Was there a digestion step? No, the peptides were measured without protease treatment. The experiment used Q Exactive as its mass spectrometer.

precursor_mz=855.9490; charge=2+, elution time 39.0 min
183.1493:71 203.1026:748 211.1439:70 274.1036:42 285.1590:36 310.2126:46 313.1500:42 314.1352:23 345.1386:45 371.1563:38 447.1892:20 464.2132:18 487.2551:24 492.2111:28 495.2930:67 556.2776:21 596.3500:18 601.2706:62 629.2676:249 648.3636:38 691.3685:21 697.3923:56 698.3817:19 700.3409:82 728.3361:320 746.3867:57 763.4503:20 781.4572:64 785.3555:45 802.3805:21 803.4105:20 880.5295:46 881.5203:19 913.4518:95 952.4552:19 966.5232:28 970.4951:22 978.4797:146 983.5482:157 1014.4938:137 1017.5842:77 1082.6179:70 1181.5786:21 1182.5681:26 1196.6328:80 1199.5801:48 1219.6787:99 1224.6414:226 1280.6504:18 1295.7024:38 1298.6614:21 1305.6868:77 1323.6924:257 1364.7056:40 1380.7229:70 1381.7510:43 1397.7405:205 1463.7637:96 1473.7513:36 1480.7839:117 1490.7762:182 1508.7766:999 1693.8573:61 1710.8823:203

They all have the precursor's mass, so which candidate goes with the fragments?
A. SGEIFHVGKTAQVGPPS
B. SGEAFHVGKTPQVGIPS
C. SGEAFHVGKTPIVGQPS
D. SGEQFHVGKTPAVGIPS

(C)

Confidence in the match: confident, 99%
Matched peaks: 183.1493 = internal PI-CO, 203.1026 = y2, 211.1439 = internal PI, 274.1036 = b3, 310.2126 = internal PIV, 313.1500 = y3-H2O, 314.1352 = y3-NH3, 345.1386 = b4, 371.1563 = y4-NH3, 464.2132 = a5, 487.2551 = y5, 492.2111 = b5, 495.2930 = internal PIVGQ, 556.2776 = b11++, 601.2706 = a6, 629.2676 = b6, 697.3923 = y7, 700.3409 = a7, 728.3361 = b7, 746.3867 = b15-NH3++, 785.3555 = b8, 803.4105 = b16++, 913.4518 = b9, 966.5232 = y10-NH3, 983.5482 = y10, 1014.4938 = b10, 1082.6179 = y11, 1196.6328 = a12, 1219.6787 = y12, 1224.6414 = b12, 1295.7024 = a13, 1305.6868 = b13-H2O, 1323.6924 = b13, 1380.7229 = b14, 1480.7839 = a15, 1490.7762 = b15-H2O, 1508.7766 = b15, 1710.8823 = parent